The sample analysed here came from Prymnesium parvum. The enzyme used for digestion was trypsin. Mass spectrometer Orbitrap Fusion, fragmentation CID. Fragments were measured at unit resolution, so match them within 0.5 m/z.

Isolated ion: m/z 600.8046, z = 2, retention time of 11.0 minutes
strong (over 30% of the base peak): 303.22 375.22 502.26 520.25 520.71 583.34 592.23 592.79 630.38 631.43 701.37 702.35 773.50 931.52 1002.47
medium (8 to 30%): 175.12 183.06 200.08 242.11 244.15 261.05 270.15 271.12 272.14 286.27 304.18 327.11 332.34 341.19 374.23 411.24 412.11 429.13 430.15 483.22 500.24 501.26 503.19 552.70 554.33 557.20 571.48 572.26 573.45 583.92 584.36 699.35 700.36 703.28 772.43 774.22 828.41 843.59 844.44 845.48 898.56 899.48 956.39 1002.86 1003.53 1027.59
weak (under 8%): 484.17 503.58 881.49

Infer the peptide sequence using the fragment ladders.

Given a precursor m/z of 600.8046 and a charge of 2+, the neutral mass equals 1199.595 Da.

y ions, from the C-terminus, starting at water plus a proton (19.018):
y1 175.12: +156.10 = R
y2 303.22: +128.10 = K/Q
y3 374.23: +71.01 = A
y4 502.26: +128.03 = K/Q
y5 630.38: +128.12 = K/Q
y6 701.37: +70.99 = A
y7 772.43: +71.06 = A
y8 843.59: +71.16 = A
The last y ion falls 357.01 short of MH+, which corresponds to a gap that this step does not resolve

From a start of one proton (1.007), the b ions read from the N-terminal end:
b2 200.08: +199.07 = a gap consistent with A + K/Q
b3 271.12: +71.04 = A
b5 429.13: +158.01 = a gap consistent with A + S, or G + T
b6 500.24: +71.11 = A
b8 699.35: +199.11 = a gap consistent with A + K/Q
b10 898.56: +199.21 = a gap consistent with A + K/Q
How far from the last b ion to MH+ minus water? 284.03 = a gap consistent with F + H, or H + M(+15.99), or K/Q + R

Given the precursor mass, the b ion at 271.12 and the y ion at 843.59 break bonds that are 86.90 apart: S

That gives {199.07}ASAAA(K/Q)(K/Q)A(K/Q)R; these steps do not settle the rest.

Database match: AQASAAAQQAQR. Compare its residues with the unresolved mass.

199.07 Da is AQ, whose residues add up to 199.096.
Calculated mass 1199.601 Da; observed 1199.595 Da.

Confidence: 99%
Assigned peaks: 175.12 y1, 303.22 y2, 374.23 y3, 502.26 y4, 630.38 y5, 701.37 y6, 772.43 y7, 843.59 y8, 501.26 y10++, 200.08 b2, 271.12 b3, 429.13 b5, 500.24 b6, 699.35 b8, 898.56 b10, 183.06 b2-NH3, 341.19 b4-NH3, 411.24 b5-H2O, 412.11 b5-NH3, 483.22 b6-NH3, 554.33 b7-NH3, 881.49 b10-NH3, 592.23 prec-H2O++, 592.79 prec-NH3++